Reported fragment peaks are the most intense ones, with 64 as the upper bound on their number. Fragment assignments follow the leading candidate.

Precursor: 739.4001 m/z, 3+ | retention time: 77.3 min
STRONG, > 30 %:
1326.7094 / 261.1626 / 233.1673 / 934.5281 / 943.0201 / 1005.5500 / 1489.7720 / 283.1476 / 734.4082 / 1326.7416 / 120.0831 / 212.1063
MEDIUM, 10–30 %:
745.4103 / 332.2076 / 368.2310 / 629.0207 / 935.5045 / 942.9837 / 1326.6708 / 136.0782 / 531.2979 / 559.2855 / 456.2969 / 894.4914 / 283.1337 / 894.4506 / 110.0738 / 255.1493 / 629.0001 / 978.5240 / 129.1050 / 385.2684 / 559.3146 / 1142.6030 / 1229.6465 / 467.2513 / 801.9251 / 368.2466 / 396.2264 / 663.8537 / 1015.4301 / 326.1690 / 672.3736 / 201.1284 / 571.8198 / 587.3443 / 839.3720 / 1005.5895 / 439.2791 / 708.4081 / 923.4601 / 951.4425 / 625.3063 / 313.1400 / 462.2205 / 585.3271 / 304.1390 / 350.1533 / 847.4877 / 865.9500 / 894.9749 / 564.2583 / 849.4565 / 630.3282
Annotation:
456.2969  y4
587.3443  y5 +M
734.4082  y6 +F
847.4877  y7 +I
934.5281  y8 +S
1005.5500  y9 +A
1142.6030  y10 +H
571.8198  y10^2+
1229.6465  y11 +S
1326.7094  y12 +P
663.8537  y12^2+
1489.7720  y13 +Y
801.9251  y14^2+ +L
865.9500  y16^2+ +GA
894.4506  y17^2+ +G
942.9837  y18^2+ +P
629.0001  y18^3+
978.5240  y19^2+ +A
261.1626  b2 +FL
368.2310  y3-NH3
233.1673  a2
350.1533  int(FMA)
396.2264  int(PGGAL)
110.0738  imm H
120.0831  imm F
136.0782  imm Y
Suggested sequence: FLAPGGALYPSHASIFMAPIR (99%)
Monoisotopic mass: 2215.1612 Da
Precursor error: +7.8 ppm
Bond coverage: 15 of 20
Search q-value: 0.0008
Source protein: Protein arginine N-methyltransferase domain-containing protein (CHLRE_12g558100v5, A8JGX5)
Residues whose order the peaks leave open: F1-L2, G6-A7, A18-R21

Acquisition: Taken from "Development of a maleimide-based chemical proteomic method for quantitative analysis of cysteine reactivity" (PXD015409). Sample species: Chlamydomonas reinhardtii. Recorded for this sample: strain: CC-2895 6145c mt-; genotype: wild type; material: cells; medium: Tris-acetate-phosphate (TAP); time: mid-log phase; treatment: N-propargylmaleimide labelling. The protease used was trypsin. The instrument was TripleTOF 5600.